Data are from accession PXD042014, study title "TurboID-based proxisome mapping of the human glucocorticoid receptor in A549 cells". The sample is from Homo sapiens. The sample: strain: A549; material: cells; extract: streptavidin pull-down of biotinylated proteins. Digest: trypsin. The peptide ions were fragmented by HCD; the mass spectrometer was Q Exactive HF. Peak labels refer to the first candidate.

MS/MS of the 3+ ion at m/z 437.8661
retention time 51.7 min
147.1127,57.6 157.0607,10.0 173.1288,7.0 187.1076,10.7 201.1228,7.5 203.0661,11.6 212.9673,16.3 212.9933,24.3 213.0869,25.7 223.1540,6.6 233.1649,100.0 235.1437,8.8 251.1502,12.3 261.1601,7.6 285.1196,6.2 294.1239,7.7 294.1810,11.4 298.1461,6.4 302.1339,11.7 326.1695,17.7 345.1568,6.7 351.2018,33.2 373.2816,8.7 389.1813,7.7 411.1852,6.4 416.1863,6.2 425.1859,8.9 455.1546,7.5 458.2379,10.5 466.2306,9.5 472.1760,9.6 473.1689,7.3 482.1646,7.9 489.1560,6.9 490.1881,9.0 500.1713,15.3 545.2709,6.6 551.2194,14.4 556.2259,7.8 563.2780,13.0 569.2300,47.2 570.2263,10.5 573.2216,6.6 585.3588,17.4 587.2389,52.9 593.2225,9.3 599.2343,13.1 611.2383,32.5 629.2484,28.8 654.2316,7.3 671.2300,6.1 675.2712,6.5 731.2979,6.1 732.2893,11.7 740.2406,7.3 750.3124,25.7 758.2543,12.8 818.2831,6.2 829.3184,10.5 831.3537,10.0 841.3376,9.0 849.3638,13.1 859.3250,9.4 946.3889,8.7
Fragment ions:
mz,ion
147.1127,y1 +K
294.1810,y2 +F
351.2018,y3 +G
490.1881,y4 +D(+23.96)
587.2389,y5 +P
294.1239,y5^2+
750.3124,y6 +Y
849.3638,y7 +V
425.1859,y7^2+
261.1601,b2 +FL
472.1760,y4-H2O
569.2300,y5-H2O
285.1196,y5-H2O^2+
732.2893,y6-H2O
831.3537,y7-H2O
416.1863,y7-H2O^2+
946.3889,y8-H2O
233.1649,a2
173.1288,internal LS-CO
201.1228,internal LS
203.0661,internal SD
302.1339,internal SDV
Putative peptide: FLSDVYPDGFK + an aluminium ion in place of three protons (+23.958 Da) (site open)
P(correct): 90%
Organism: Homo sapiens
Neutral mass: 1310.576 Da